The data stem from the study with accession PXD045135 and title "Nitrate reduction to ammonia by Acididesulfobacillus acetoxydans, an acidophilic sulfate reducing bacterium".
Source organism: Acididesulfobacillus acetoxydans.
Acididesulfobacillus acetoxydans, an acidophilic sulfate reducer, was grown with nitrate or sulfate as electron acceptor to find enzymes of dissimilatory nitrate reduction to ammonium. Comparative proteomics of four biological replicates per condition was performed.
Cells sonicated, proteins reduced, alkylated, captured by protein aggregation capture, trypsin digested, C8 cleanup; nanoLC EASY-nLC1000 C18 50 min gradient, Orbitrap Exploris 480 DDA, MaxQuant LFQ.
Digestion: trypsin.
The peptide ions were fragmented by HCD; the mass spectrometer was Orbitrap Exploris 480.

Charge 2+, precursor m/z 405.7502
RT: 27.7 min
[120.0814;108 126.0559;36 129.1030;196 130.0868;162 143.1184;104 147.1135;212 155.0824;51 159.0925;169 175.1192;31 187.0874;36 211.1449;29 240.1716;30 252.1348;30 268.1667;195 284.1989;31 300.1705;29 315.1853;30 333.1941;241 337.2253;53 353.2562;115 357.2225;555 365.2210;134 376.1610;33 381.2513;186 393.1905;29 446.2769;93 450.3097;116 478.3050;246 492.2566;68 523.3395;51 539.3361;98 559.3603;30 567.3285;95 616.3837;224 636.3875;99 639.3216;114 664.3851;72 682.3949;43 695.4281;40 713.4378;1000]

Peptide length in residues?
Its length is 7 residues.

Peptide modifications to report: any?
No, nothing to report.

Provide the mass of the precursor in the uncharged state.
809.486 Da. Working: subtract the proton mass 1.00728 from the m/z, then multiply by 2.

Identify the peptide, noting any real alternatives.
PPGLLWK
ID confidence: confident, 99%

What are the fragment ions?
  713.44 y6
  357.22 y6++
  478.31 b5
  333.19 y2
  616.38 y5
  147.11 y1
  129.10 y1-H2O
  268.17 internal PGL
  381.25 internal PGLL
  159.09 Imm-W
  130.09 y1-NH3
  365.22 b4
  450.31 a5
  636.39 a6
  567.33 internal PGLLW
  446.28 y3
  664.39 b6
  337.23 a4
  155.08 internal PG
  284.20 internal GLL
  252.13 b3
  559.36 y4
  315.19 y2-H2O
  300.17 internal LW

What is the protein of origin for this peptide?
Peptidase S11 D-alanyl-D-alanine carboxypeptidase 1 (DEACI_0303, A0A8S0X190), residues 404 to 410.

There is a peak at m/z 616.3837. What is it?
m/z 616.3837 is due to y5, that is, the last 5 residues (GLLWK), charge 1+.